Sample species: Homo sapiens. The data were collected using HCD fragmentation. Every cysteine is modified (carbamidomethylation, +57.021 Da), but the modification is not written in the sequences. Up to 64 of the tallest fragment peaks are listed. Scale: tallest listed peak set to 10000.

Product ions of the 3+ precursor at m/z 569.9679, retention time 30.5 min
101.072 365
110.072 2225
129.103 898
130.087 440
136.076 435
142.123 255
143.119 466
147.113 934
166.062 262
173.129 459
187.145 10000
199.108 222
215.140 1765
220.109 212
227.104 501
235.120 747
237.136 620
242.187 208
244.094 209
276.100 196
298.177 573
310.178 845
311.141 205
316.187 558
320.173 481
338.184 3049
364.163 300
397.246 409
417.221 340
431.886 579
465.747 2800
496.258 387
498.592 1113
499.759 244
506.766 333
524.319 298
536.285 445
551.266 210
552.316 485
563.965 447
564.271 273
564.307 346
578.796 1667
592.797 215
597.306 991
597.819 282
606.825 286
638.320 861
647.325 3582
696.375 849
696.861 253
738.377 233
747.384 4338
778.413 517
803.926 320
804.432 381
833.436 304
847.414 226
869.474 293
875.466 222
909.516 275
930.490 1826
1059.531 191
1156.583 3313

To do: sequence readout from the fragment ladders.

Since the precursor at m/z 569.9679 has charge 3+, its neutral mass is 1706.882 Da.

y ladder (C-terminus first), start = water + proton (19.018):
y1 147.113: +128.095 = K
y2 310.178: +163.065 = Y
y3 496.258: +186.080 = W
y4 597.306: +101.048 = T
y5 696.375: +99.069 = V
y6 833.436: +137.061 = H
y7 930.490: +97.054 = P
y8 1059.531: +129.041 = E
y9 1156.583: +97.052 = P
Spacing between the final y ion and MH+: 551.31 = a gap of unknown composition

b series | from N-terminus | start H+ (1.007):
b2 215.140: +214.133 = a mass that would fit L/I + T
b3 316.187: +101.047 = T
b5 552.316: +236.129 = a mass that would fit H + V
b7 778.413: +226.097 = a mass that would fit E + P
b8 875.466: +97.053 = P

These singly charged ions give only part of the sequence: [gap 214.133]T[gap 236.129]PEPHVTWYK.

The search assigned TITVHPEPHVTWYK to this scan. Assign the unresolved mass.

Gap 214.133 -> TI (214.132)
Gap 236.129 -> VH (236.127)
Total: 1706.878 Da calculated, 1706.882 Da from the precursor.

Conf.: firm
Peaks accounted for: 110.072 Imm-H; 129.103 y1-H2O; 130.087 y1-NH3; 136.076 Imm-Y; 147.113 y1; 187.145 a2; 199.108 int PE-CO; 215.140 b2; 227.104 int PE; 235.120 int HP; 237.136 int VH; 298.177 b3-H2O; 310.178 y2; 316.187 b3; 320.173 int TVH-H2O; 338.184 int TVH; 364.163 int HPE; 397.246 b4-H2O; 417.221 y6++; 465.747 y7++; 496.258 y3; 498.592 y12+++; 506.766 b9++; 524.319 a5; 536.285 y13+++; 552.316 b5; 563.965 parent-H2O+++; 578.796 y9++; 597.306 y4; 597.819 b11-H2O++; 606.825 b11++; 638.320 y10-H2O++; 647.325 y10++; 696.375 y5; 696.861 y11++; 738.377 y12-H2O++; 747.384 y12++; 778.413 b7; 803.926 y13++; 804.432 y13++ iso1; 833.436 y6; 875.466 b8; 930.490 y7; 1059.531 y8; 1156.583 y9